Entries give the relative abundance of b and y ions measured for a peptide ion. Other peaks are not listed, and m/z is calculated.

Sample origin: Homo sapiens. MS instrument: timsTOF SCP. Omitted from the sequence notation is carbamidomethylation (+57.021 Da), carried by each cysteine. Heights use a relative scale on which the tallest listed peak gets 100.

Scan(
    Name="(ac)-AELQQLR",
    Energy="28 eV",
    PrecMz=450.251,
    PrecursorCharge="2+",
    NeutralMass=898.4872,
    mz_array=np.array([243.098, 288.203, 356.182, 416.262, 544.320, 657.404, 786.447]),
    intensity_array=np.array([35, 29, 34, 43, 100, 28, 25]),
    annotation=["b2", "y2", "b3", "y3", "y4", "y5", "y6"]
)

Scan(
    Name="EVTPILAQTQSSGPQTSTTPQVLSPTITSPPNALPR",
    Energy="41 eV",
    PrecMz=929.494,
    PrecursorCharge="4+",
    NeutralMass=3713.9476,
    mz_array=np.array([272.172, 385.256, 533.306, 540.303, 570.336, 632.356, 653.387, 764.441, 851.473, 945.028, 952.521, 953.530]),
    intensity_array=np.array([100, 57, 87, 32, 59, 96, 47, 46, 38, 47, 38, 62]),
    annotation=["y2", "y3", "y10 2+", "b5", "y5", "y12 2+", "b6", "y7", "y8", "y18 2+", "y9", "b9"]
)

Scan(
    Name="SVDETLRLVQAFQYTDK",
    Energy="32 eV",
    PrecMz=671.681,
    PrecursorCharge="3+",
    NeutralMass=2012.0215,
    mz_array=np.array([262.140, 302.135, 401.193, 401.209, 457.751, 526.251, 550.275, 606.817, 606.833, 654.309, 741.409, 791.933, 801.378, 801.410, 856.454, 872.415, 913.968, 914.494, 1000.473, 1368.727]),
    intensity_array=np.array([76, 42, 93, 81, 71, 76, 33, 100, 54, 49, 68, 71, 44, 62, 47, 80, 59, 62, 27, 50]),
    annotation=["y2", "b3", "y6 2+", "b7 2+", "b8 2+", "y4", "y9 2+", "y10 2+", "b11 2+", "y5", "y12 2+", "y13 2+", "y6", "b7", "y14 2+", "y7", "y15 2+", "b8", "y8", "y11"]
)

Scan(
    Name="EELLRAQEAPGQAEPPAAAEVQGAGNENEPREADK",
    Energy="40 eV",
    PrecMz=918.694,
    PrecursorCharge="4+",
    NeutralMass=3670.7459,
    mz_array=np.array([259.092, 372.177, 485.254, 520.772, 618.321, 641.362, 661.839, 697.357, 712.399, 715.373, 757.845, 761.878, 810.405, 840.457, 907.419, 969.500, 1026.983, 1040.537, 1075.509, 1140.030, 1175.549, 1239.578, 1316.615, 1522.750]),
    intensity_array=np.array([28, 31, 20, 70, 14, 36, 43, 56, 19, 93, 76, 62, 32, 26, 39, 21, 33, 100, 52, 61, 32, 7, 36, 43]),
    annotation=["b2", "b3", "b8 2+", "b9 2+", "y5", "b5", "b12 2+", "b13 2+", "b6", "y6", "y14 2+", "b14 2+", "b15 2+", "b7", "y17 2+", "b8", "y20 2+", "b9", "y21 2+", "y22 2+", "y23 2+", "y24 2+", "y26 2+", "b14"]
)

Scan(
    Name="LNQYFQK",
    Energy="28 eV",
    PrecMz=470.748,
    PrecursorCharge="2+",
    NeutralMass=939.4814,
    mz_array=np.array([275.171, 356.193, 422.240, 585.303, 713.362, 827.405]),
    intensity_array=np.array([44, 43, 40, 35, 45, 100]),
    annotation=["y2", "b3", "y3", "y4", "y5", "y6"]
)

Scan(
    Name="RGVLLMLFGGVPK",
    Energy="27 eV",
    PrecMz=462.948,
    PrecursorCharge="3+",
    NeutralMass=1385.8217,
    mz_array=np.array([313.198, 400.255, 426.282, 457.277, 539.366, 604.345, 670.407, 717.429, 783.491]),
    intensity_array=np.array([84, 22, 71, 39, 57, 55, 79, 43, 100]),
    annotation=["b3", "y4", "b4", "y5", "b5", "y6", "b6", "y7", "b7"]
)

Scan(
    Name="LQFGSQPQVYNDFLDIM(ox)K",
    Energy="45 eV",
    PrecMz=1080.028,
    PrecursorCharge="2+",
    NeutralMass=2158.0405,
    mz_array=np.array([242.150, 294.148, 389.218, 407.232, 635.343, 661.330, 782.412, 1174.545, 1498.725]),
    intensity_array=np.array([81, 79, 100, 79, 89, 70, 72, 30, 91]),
    annotation=["b2", "y2", "b3", "y3", "y5", "b6", "y6", "y9", "y12"]
)

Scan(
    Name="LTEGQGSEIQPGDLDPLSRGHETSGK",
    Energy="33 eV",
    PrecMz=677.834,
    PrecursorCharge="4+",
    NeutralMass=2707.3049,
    mz_array=np.array([261.132, 392.214, 584.807, 784.887, 802.358, 833.413, 871.438, 958.470, 1168.607]),
    intensity_array=np.array([78, 53, 70, 100, 71, 69, 89, 66, 21]),
    annotation=["y5 2+", "y4", "y11 2+", "y15 2+", "b8", "y16 2+", "y8", "y9", "y11"]
)

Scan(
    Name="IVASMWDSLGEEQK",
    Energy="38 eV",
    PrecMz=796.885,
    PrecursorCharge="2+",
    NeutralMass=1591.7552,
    mz_array=np.array([213.160, 275.171, 284.197, 371.229, 404.214, 502.269, 533.257, 590.278, 688.349, 703.362, 790.394, 803.376, 890.408, 905.421, 1003.492, 1060.513, 1091.500, 1222.541, 1309.573, 1380.610, 1446.657]),
    intensity_array=np.array([35, 34, 21, 73, 46, 38, 15, 100, 40, 29, 31, 25, 17, 32, 12, 3, 34, 19, 17, 22, 3]),
    annotation=["b2", "y2", "b3", "b4", "y3", "b5", "y4", "y5", "b6", "y6", "y7", "b7", "b8", "y8", "b9", "b10", "y9", "y10", "y11", "y12", "b13"]
)

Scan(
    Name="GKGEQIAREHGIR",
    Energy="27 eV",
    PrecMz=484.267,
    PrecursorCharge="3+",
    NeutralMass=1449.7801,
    mz_array=np.array([241.645, 476.278, 482.283, 485.259, 540.307, 582.299, 604.828, 611.326, 633.339]),
    intensity_array=np.array([19, 27, 38, 19, 23, 23, 30, 26, 100]),
    annotation=["y4 2+", "y8 2+", "y4", "b9 2+", "y9 2+", "b11 2+", "y10 2+", "y5", "y11 2+"]
)

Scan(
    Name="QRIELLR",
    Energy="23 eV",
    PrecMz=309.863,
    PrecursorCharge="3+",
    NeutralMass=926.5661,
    mz_array=np.array([285.167, 288.203, 398.251, 401.287, 527.294, 530.330, 643.414]),
    intensity_array=np.array([41, 100, 35, 9, 30, 26, 46]),
    annotation=["b2", "y2", "b3", "y3", "b4", "y4", "y5"]
)

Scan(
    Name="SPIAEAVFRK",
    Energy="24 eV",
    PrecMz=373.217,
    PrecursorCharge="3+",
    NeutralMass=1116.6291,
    mz_array=np.array([375.219, 410.737, 450.282, 467.279, 498.256, 549.351, 569.293, 620.388, 749.430, 820.468]),
    intensity_array=np.array([77, 55, 46, 72, 42, 55, 42, 44, 46, 100]),
    annotation=["y6 2+", "y7 2+", "y3", "y8 2+", "b5", "y4", "b6", "y5", "y6", "y7"]
)